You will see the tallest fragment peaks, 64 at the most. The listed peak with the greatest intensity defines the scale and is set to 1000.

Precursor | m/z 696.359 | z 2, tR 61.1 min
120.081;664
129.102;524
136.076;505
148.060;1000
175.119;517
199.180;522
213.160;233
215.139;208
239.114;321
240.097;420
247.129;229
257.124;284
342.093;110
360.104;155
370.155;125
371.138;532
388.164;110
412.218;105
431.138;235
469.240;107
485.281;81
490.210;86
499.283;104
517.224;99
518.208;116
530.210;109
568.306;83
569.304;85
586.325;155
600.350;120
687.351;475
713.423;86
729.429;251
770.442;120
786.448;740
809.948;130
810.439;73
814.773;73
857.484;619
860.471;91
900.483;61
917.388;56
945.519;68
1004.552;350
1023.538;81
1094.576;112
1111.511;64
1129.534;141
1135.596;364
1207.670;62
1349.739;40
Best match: QQMFAGPSSLGLR
Estimated probability: 0.99
Mods: none | Backbone bonds with an ion: 6 of 12 | Protein match: Nuclear receptor coactivator 3 (Ncoa3, O09000) | Measured neutral mass: 1390.703 Da | Order taken from the database: P7-L12
Peak assignments:
120.081 immonium F
175.119 y1
239.114 b2-18
240.097 b2-17
257.124 b2
370.155 b3-18
371.138 b3-17
388.164 b3
517.224 b4-18
518.208 b4-17
568.306 y11^2
687.351 p-18^2
729.429 y7
786.448 y8
857.484 y9
917.388 b9-17
1004.552 y10
1135.596 y11

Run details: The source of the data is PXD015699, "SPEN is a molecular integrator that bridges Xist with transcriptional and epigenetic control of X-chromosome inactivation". The sample comes from Mus musculus. The study asks how the Xist-binding protein SPEN mediates gene silencing during X-chromosome loss of activity in mouse embryos and embryonic stem cells. Proteomics after GFP-trap pull-down from nuclear extracts was used to identify protein partners of SPEN's SPOC domain. Experimental condition: material: nuclear extract; extract: GFP-trap immunoprecipitate. The protein sample was treated with trypsin for digestion. Spectra were recorded on Q Exactive HF-X using HCD fragmentation.